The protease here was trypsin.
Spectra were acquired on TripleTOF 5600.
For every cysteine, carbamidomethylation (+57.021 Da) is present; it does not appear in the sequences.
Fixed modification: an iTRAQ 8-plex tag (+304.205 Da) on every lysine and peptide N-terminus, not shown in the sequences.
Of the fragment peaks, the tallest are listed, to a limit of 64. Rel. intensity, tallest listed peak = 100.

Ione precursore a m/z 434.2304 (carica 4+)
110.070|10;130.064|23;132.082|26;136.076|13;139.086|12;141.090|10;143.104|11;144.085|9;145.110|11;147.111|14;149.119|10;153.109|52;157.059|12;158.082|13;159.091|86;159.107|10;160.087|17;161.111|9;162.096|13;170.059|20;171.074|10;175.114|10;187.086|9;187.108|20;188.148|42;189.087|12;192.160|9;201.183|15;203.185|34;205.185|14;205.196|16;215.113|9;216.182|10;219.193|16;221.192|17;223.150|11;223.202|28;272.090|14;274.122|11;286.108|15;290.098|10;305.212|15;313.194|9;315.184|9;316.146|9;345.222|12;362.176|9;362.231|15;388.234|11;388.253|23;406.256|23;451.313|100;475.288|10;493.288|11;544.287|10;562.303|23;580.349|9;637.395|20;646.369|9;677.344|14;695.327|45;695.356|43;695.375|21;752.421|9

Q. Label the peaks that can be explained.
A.
159.091,immonium W
290.098,internal SSD
305.212,tag ion
316.146,internal DVT
406.256,b1
451.313,y1
475.288,b2-H2O
493.288,b2
562.303,b3-H2O
637.395,y2
677.344,b4-H2O
695.356,b4
752.421,y3

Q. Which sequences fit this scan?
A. TSSDVTSDWK (confidence 99%)

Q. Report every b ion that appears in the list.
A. b1, b2 and b4.

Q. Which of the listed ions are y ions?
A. y1, y2 and y3.

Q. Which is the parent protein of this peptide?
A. NADH-ubiquinone oxidoreductase 75 kDa subunit, mitochondrial (NDUFS1, A0ABI7ZB33), residues 466 to 475.